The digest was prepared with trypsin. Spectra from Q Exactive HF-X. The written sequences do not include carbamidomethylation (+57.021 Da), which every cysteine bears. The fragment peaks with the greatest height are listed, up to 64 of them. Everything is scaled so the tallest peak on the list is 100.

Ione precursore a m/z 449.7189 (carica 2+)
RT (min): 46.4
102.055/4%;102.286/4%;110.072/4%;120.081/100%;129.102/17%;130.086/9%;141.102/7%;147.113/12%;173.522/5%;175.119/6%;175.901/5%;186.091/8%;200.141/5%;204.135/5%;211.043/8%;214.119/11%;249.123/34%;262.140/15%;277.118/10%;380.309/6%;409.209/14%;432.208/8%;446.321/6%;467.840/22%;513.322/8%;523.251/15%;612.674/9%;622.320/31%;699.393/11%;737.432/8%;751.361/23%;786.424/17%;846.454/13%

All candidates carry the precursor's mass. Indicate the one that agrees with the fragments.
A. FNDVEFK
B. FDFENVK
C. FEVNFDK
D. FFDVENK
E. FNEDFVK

Selected: C, FEVNFDK.

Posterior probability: 99%
Fragment ions:
- 147.113: y1+
- 262.140: y2+
- 409.209: y3+
- 523.251: y4+
- 622.320: y5+
- 751.361: y6+
- 277.118: b2+
- 129.102: y1-H2O+
- 130.086: y1-NH3+
- 249.123: a2+
- 214.119: VN internal
- 102.055: immonium E
- 120.081: immonium F